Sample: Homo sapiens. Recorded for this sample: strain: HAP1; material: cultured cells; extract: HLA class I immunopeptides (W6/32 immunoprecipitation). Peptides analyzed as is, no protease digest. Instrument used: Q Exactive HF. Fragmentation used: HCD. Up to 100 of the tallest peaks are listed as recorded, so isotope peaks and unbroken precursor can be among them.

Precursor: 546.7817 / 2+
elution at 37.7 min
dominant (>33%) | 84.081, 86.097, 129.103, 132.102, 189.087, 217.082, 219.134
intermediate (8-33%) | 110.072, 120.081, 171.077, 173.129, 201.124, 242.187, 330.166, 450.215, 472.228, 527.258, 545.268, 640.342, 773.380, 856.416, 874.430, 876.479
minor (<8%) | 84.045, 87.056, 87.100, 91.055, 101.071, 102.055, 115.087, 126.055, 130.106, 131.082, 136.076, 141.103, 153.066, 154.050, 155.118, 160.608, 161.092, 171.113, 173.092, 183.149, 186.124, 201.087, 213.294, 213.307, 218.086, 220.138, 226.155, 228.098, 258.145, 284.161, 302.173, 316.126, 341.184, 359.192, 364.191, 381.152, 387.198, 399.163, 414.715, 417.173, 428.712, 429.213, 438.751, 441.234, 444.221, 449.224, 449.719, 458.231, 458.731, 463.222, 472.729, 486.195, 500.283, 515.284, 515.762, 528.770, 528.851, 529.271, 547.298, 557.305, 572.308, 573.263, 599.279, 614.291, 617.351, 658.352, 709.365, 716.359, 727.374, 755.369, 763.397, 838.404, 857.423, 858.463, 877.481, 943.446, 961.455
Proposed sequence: SELKGGGSGTSL (confidence 0.99)
PTMs: none | Elemental formula: C44H77N13O19 | Calculated monoisotopic mass: 1091.5459 Da | Error: +2.7 ppm | Bond coverage: 8 of 11 | Observed mass: 1091.549 Da | Residues the ladder does not order: S1-E2, K4-G5, G7-S8
Labelled peaks: [(132.102, "y1"), (219.134, "y2"), (763.397, "y9"), (876.479, "y10"), (217.082, "b2"), (330.166, "b3"), (515.284, "b5"), (572.308, "b6"), (716.359, "b8"), (773.380, "b9"), (387.198, "b9^2"), (874.430, "b10"), (961.455, "b11"), (201.124, "y2-H2O"), (359.192, "y4-H2O"), (858.463, "y10-H2O"), (441.234, "b4-NH3"), (755.369, "b9-H2O"), (856.416, "b10-H2O"), (428.712, "b10-H2O^2"), (943.446, "b11-H2O"), (472.228, "b11-H2O^2"), (189.087, "a2"), (302.173, "a3"), (186.124, "internal KG"), (242.187, "internal LK"), (84.045, "immonium E-H2O"), (84.081, "immonium K-NH3"), (86.097, "immonium L/I"), (102.055, "immonium E"), (87.100, "immonium L/I M+1"), (218.086, "b2 M+1"), (220.138, "y2 M+1"), (429.213, "b10-H2O^2 M+1"), (472.729, "b11-H2O^2 M+1"), (857.423, "b10-H2O M+1"), (877.481, "y10 M+1")]